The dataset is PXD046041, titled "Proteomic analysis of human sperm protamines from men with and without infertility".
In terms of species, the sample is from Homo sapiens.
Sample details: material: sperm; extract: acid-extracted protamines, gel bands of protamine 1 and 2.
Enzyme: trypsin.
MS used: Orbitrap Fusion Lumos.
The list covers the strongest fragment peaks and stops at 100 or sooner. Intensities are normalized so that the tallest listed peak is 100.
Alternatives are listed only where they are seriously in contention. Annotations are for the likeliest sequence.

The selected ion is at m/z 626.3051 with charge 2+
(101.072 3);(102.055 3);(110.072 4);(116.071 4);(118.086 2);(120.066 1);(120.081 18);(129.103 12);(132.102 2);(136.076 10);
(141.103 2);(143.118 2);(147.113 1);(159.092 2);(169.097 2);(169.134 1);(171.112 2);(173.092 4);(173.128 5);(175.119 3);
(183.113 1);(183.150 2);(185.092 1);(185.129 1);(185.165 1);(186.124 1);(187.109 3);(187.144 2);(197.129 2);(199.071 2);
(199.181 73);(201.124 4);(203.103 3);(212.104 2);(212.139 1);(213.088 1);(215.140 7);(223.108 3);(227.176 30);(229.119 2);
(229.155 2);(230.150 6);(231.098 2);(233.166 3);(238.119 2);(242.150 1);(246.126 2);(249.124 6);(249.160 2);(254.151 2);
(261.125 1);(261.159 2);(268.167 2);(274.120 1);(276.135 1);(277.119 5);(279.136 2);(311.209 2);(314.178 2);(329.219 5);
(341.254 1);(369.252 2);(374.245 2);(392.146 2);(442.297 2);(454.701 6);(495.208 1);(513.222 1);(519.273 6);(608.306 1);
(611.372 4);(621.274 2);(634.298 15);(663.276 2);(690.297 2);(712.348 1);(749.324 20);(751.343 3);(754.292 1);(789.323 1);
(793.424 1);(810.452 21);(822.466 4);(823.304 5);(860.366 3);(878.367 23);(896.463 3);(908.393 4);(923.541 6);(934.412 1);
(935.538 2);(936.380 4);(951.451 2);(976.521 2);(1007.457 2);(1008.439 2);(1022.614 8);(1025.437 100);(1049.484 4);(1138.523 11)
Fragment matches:
  102.055 imm(E)
  120.081 imm(F)
  185.129 y2-H2O
  199.181 a2
  227.176 b2
  233.166 int IF-CO
  246.126 int C[+57.0215]L-CO
  249.124 int FE-CO
  261.159 int IF
  274.120 int C[+57.0215]L
  277.119 int FE
  374.245 b3
  392.146 int FED
  513.222 y8 2+
  519.273 y4
  634.298 y5
  749.324 y6
  860.366 y7-H2O
  878.367 y7
  1025.437 y8
  1138.523 y9
Possible peptides:
1. IIFEDDRC[+57.0215]LA (0.99)
PTMs: carbamidomethylation on C8; Molecular formula: C54H86N14O18S; Calculated monoisotopic mass: 1250.5965 Da; Error: -0.7 ppm; Backbone bonds with an ion: 6 of 9; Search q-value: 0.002; Source protein: Adenosine 5'-monophosphoramidase HINT1 (HINT1, P49773); Location: 31-40; Species: Homo sapiens; Peptide ends: one end was not made by the enzyme; Stretches of unproven order: R7-A10